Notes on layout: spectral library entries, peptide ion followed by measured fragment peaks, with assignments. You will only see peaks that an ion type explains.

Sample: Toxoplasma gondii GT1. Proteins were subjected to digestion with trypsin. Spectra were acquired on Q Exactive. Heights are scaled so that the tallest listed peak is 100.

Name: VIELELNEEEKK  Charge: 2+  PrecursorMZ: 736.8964
102.055 6 immonium E
129.102 77 y1-18
130.087 6 y1-17
147.113 7 y1
185.165 100 a2
213.160 56 b2
275.208 12 y2
342.203 41 b3
354.166 6 ELE-18 internal
372.178 8 ELE internal
404.252 8 y3
455.286 6 b4
485.264 6 IELE internal
515.284 17 y4-18
533.294 9 y4
584.333 7 b5
621.815 16 y10-18^2+
630.818 19 y10^2+
662.337 11 y5
687.360 14 y11^2+
776.380 30 y6
871.458 5 y7-18
889.462 44 y7
1000.496 8 y8-18
1018.506 48 y8
1131.593 59 y9
1242.624 16 y10-18
1260.634 69 y10
Confidence: 99%

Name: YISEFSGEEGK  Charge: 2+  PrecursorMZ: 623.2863
86.097 37 immonium L/I
102.055 4 immonium E
120.081 6 immonium F
129.102 10 y1-18
130.086 3 y1-17
136.076 80 immonium Y
145.061 1 SG internal
147.113 3 y1
159.076 2 GE-28 internal
173.129 1 IS-28 internal
186.124 4 y2-18
187.072 1 GE internal
189.087 2 SE-28 internal
201.123 4 IS internal
204.135 8 y2
217.082 6 SE internal
249.160 100 a2
259.093 2 EE internal
274.106 2 SGE internal
277.155 16 b2
315.168 7 y3-18
333.177 8 y3
346.176 3 b3-18
364.148 3 SEF internal
403.149 3 SGEE internal
462.219 2 y4
501.232 2 y5-18
519.242 12 y5
606.273 20 y6
753.342 25 y7
882.383 10 y8
951.405 6 y9-18
969.417 83 y9
1082.493 4 y10
Confidence: 99%

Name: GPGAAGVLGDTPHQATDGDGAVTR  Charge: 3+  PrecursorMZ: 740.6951
155.082 50 b2
175.119 38 y1
181.097 12 TP-18 internal
199.107 15 TP internal
212.103 54 b3
226.119 24 PGA internal
235.119 21 PH internal
255.145 73 a4
283.140 55 b4
326.182 34 a5
336.164 16 b5-18
354.179 43 b5
411.201 21 b6
492.256 31 b7-18
503.294 85 y5
510.261 18 b7
614.292 52 y12^2+
662.815 81 y13^2+
675.344 82 y7
713.337 24 y14^2+
790.368 27 y8
799.365 55 y16^2+
847.397 21 y17-17^2+
855.904 94 y17^2+
878.442 13 b11-18
891.417 47 y9
905.441 20 y18^2+
925.431 17 y19-17^2+
933.954 85 y19^2+
962.453 100 y10
969.471 75 y20^2+
993.489 16 b12
1033.502 28 y22^2+
1073.485 22 y11-17
1090.513 57 y11
1227.566 27 y12
1324.628 72 y13
Confidence: 99%